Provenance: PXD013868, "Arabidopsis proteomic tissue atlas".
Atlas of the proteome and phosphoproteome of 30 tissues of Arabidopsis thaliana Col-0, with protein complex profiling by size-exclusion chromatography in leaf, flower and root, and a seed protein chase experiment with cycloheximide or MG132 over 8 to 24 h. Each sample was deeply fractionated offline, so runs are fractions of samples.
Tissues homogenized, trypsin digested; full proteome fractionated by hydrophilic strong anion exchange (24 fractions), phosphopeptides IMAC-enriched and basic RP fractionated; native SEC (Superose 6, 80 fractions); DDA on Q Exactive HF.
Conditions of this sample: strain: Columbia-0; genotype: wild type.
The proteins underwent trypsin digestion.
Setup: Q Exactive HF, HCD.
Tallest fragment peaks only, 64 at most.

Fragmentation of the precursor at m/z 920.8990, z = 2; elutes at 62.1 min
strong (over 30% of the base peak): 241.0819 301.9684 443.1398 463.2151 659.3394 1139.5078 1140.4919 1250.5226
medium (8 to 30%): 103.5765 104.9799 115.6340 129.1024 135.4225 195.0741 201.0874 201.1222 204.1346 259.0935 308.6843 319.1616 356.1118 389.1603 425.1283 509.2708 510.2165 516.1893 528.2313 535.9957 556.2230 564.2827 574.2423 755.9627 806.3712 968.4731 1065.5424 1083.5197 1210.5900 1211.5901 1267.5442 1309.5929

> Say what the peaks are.
- y1-H2O+, 129.1024
- int(SI), 201.1222
- y2+, 204.1346
- b2-H2O+, 241.0819
- b2+, 259.0935
- y3+, 319.1616
- b3-H2O+, 356.1118
- b4-H2O+, 443.1398
- y5+, 463.2151
- b5-H2O+, 556.2230
- b5+, 574.2423
- y7+, 659.3394
- y8+, 806.3712
- y11+, 1139.5078
- y12-NH3+, 1250.5226

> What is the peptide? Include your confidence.
EEDSIQGEFM(ox)PVGSDGK - 0.99

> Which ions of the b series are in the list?
b2 and b5.